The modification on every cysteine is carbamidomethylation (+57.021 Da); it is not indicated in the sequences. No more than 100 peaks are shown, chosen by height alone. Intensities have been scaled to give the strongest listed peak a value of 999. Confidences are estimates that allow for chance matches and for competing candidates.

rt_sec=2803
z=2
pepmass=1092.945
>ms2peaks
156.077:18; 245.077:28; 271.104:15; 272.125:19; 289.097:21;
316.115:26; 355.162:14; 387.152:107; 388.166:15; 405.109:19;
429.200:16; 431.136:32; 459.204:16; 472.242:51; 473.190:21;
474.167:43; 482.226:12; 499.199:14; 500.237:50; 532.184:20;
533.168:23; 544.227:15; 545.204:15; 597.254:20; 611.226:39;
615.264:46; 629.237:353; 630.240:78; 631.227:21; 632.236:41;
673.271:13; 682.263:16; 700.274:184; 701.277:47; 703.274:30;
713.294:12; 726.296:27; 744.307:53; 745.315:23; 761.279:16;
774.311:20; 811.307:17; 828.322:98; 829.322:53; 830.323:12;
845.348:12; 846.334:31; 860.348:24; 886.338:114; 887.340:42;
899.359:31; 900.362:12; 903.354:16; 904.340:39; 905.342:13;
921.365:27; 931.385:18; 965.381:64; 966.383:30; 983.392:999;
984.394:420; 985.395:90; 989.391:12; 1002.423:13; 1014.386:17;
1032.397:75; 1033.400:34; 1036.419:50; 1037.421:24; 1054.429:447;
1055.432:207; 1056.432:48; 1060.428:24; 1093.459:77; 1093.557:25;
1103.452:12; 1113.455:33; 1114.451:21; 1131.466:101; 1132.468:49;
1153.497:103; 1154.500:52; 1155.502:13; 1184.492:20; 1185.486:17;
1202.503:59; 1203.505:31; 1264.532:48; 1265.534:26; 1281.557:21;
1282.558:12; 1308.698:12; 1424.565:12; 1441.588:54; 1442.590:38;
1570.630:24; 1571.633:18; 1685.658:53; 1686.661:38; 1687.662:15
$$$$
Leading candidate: AAEDIDECQVAPGEAPTCDH
ID confidence: confident
Other possibilities: none in contention
Modifications: only the fixed ones
Elemental formula: C87H133N25O37S2
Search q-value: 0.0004
Protein: Mannan-binding lectin serine protease 2 (MASP2, O00187)
Location: 135-154
Protein's organism: Homo sapiens
Observed mass: 2183.875 Da
Order not shown by the fragments: A1-E3, G13-E14
Peaks accounted for: 156.077 y1, 271.104 y2, 431.136 y3, 532.184 y4, 629.237 y5, 700.274 y6, 886.338 y8, 983.392 y9, 1054.429 y10, 1153.497 y11, 1281.557 y12, 1441.588 y13, 1570.630 y14, 1685.658 y15, 272.125 b3, 387.152 b4, 500.237 b5, 615.264 b6, 744.307 b7, 904.340 b8, 1032.397 b9, 1131.466 b10, 1202.503 b11, 611.226 y5-H2O, 682.263 y6-H2O, 811.307 y7-H2O, 965.381 y9-H2O, 1036.419 y10-H2O, 1264.532 y12-NH3, 1424.565 y13-NH3, 482.226 b5-H2O, 597.254 b6-H2O, 726.296 b7-H2O, 1014.386 b9-H2O, 1113.455 b10-H2O, 1184.492 b11-H2O, 472.242 a5, 245.077 internal-ED, 289.097 internal-CQ, 316.115 internal-AED, 355.162 internal-APGE, 388.166 internal-CQV, 405.109 internal-DEC, 429.200 internal-AEDI, 459.204 internal-CQVA, 473.190 internal-EDID, 474.167 internal-PTCD, 533.168 internal-DECQ, 630.240 y5 13C, 701.277 y6 13C, 745.315 b7 13C, 887.340 y8 13C, 905.342 b8 13C, 966.383 y9-H2O 13C, 984.394 y9 13C, 985.395 y9 13C2, 1033.400 b9 13C, 1037.421 y10-H2O 13C, 1055.432 y10 13C, 1056.432 y10 13C2, 1114.451 b10-H2O 13C, 1132.468 b10 13C, 1154.500 y11 13C, 1155.502 y11 13C2, 1185.486 b11-H2O 13C, 1203.505 b11 13C, 1265.534 y12-NH3 13C, 1282.558 y12 13C, 1442.590 y13 13C, 1571.633 y14 13C, 1686.661 y15 13C, 1687.662 y15 13C2

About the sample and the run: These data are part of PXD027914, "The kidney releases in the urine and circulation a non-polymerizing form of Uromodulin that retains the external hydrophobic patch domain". The sample is from Homo sapiens. Conditions of this sample: method: Orbitrap Fusion Lumos, chymotrypsin digest, EThcD. Digestion of the proteins employed chymotrypsin. Fragmentation method: HCD.